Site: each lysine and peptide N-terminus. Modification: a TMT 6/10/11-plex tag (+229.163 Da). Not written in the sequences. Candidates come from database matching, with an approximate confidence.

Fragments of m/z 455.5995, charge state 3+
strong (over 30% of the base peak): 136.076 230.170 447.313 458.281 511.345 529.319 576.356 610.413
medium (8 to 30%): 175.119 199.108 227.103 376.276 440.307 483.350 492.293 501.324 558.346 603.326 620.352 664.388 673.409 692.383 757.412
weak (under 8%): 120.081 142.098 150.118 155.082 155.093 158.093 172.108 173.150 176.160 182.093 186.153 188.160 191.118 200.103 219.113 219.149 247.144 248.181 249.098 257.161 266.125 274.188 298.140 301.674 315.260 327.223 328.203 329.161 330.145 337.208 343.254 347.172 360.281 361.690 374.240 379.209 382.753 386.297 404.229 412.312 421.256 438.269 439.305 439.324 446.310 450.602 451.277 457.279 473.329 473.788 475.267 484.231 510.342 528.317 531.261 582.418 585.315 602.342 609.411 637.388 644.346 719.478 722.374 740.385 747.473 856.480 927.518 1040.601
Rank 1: IDAYPEAK
Assignment confidence: very high, 99%
Modifications: only the fixed ones; Theoretical neutral mass: 1363.7753 Da; Precursor error: +1.0 ppm; Matched intensity: 58%; Protein match: Protein Obscurin (Obsc, A8DYP0); Residues: 1528-1535; Species: Drosophila melanogaster; Precursor neutral mass: 1363.777 Da; Order not shown by the fragments: none
Ions assigned:
376.276 → y1+
447.313 → y2+
576.356 → y3+
673.409 → y4+
337.208 → y4++
343.254 → b1+
458.281 → b2+
529.319 → b3+
692.383 → b4+
558.346 → y3-H2O+
328.203 → y4-H2O++
315.260 → a1+
501.324 → a3+
664.388 → a4+
199.108 → int PE-CO
227.103 → int PE
298.140 → int PEA
136.076 → Imm-Y
230.170 → whole tag

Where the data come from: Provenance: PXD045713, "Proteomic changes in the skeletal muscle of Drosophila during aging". This sample is of Drosophila melanogaster origin. The sample: run type: fraction series; strain: w1118; material: thorax (skeletal muscle), male; mixed conditions: age 1 week and 8 weeks; fraction: 13. Enzymatic digestion was performed using trypsin. Spectra were recorded on Orbitrap Fusion using HCD fragmentation.